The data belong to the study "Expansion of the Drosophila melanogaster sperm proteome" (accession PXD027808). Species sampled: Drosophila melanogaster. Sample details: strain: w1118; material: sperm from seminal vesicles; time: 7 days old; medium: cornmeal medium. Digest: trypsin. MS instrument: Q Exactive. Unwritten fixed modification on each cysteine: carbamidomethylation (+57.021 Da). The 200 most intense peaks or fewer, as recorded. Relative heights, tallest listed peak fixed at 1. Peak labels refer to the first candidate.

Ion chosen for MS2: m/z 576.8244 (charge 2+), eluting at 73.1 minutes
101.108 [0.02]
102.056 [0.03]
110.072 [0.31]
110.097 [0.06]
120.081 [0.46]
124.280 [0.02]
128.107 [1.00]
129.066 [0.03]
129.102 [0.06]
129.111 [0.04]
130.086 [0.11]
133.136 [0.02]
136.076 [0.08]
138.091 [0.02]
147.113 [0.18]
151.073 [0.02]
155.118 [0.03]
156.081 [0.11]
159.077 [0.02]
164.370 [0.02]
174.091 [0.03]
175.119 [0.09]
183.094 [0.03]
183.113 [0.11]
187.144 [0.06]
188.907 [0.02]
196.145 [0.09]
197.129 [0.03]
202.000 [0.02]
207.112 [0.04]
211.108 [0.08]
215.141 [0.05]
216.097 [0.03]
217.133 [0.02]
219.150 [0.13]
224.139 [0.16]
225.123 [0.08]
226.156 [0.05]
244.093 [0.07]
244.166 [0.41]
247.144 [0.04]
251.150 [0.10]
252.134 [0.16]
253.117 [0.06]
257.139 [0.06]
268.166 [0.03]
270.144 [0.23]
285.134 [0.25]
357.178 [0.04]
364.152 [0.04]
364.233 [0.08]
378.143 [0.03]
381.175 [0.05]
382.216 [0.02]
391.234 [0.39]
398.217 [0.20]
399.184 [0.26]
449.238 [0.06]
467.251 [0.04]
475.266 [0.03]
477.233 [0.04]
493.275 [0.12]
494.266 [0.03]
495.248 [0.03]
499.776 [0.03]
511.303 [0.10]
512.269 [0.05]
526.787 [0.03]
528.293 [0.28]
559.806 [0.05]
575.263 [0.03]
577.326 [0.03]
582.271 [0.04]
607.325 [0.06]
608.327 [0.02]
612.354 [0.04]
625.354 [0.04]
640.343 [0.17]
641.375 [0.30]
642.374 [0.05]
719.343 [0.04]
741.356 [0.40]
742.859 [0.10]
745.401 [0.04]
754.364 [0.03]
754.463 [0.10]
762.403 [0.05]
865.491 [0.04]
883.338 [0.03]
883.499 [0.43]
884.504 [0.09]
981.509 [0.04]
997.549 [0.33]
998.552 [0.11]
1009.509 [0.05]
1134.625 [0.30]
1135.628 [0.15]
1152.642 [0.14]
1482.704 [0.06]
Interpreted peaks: y1+ (147.113) | y2+ (244.166) | y3+ (391.234) | y4+ (528.293) | y5+ (641.375) | y6+ (754.463) | y7+ (883.499) | y8+ (997.549) | b2+ (270.144) | b3+ (399.184) | b4+ (512.269) | b5+ (625.354) | b6+ (762.403) | y1-H2O+ (129.102) | y1-NH3+ (130.086) | y2-H2O+ (226.156) | y7-H2O+ (865.491) | b2-H2O+ (252.134) | b2-NH3+ (253.117) | b3-H2O+ (381.175) | b4-H2O+ (494.266) | b4-NH3+ (495.248) | a1+ (128.107) | parent+ (1152.642) | int NE-CO (216.097) | int NE (244.093) | int LH (251.150) | int HF-CO (257.139) | int HF (285.134) | int NEL (357.178) | int LLH (364.233) | int LHF (398.217) | int ELLH (493.275) | int LLHF (511.303) | K immonium (101.108) | E immonium (102.056) | H immonium (110.072) | F immonium (120.081) | a1+ 13C (129.111) | y5+ 13C (642.374) | y7+ 13C (884.504) | y8+ 13C (998.552)
Leading candidate: [+42.0106]-LNELLHFPK
Est. probability: 75%
Next best: -